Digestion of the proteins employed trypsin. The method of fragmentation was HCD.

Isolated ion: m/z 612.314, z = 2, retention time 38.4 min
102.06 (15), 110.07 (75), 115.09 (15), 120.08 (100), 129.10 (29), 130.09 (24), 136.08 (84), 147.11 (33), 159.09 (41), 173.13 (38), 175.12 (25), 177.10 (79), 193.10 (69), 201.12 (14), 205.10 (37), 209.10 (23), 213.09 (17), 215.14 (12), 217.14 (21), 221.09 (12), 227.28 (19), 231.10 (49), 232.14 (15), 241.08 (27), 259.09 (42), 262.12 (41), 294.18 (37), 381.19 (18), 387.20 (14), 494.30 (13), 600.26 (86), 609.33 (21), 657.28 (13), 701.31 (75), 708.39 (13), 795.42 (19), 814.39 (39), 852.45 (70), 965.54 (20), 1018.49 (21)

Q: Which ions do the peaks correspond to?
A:
y1 +K 147.11
y2 +F 294.18
y4 +TV 494.30
y5 +D 609.33
y6 +V 708.39
y7 +S 795.42
y8 +G 852.45
y9 +I 965.54
b2 +EE 259.09
y1-18 129.10
y1-17 130.09
b2-18 241.08
a1 102.06
a2 231.10
immonium F 120.08

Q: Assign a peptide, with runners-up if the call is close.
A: EEIGSVDTVFK
Chance of being right: 0.99
Other contenders: none